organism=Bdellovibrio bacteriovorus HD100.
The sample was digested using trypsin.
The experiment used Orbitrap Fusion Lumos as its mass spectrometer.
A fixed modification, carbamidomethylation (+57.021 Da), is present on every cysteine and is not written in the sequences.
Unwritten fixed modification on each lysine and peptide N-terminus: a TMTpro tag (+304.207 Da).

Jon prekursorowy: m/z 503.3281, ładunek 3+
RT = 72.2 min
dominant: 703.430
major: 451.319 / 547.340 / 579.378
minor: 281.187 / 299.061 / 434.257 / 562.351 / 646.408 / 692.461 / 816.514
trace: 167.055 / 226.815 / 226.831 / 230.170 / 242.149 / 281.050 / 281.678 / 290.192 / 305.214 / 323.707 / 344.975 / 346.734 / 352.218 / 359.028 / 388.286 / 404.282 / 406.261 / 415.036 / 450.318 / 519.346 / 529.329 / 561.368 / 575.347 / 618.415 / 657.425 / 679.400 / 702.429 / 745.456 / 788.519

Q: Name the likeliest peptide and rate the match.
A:
#1 EIVGIIQK	near certain, 99%

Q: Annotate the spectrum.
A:
  451.319 y1
  579.378 y2
  290.192 y2^2+
  692.461 y3
  346.734 y3^2+
  434.257 b1
  547.340 b2
  646.408 b3
  703.430 b4
  816.514 b5
  561.368 y2-18
  562.351 y2-17
  281.678 y2-17^2+
  788.519 y4-17
  529.329 b2-18
  406.261 a1
  519.346 a2
  618.415 a3
  242.149 int(IQ)
  305.214 whole tag

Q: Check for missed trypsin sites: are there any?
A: Count: 0.

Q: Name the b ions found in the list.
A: b1, b2, b3, b4 and b5.

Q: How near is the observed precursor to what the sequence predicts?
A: Error in ppm: -0.4 (calculated m/z 503.3283).

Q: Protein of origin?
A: Uncharacterized protein (Bd1924, Q6MLT1), residues 78 to 85.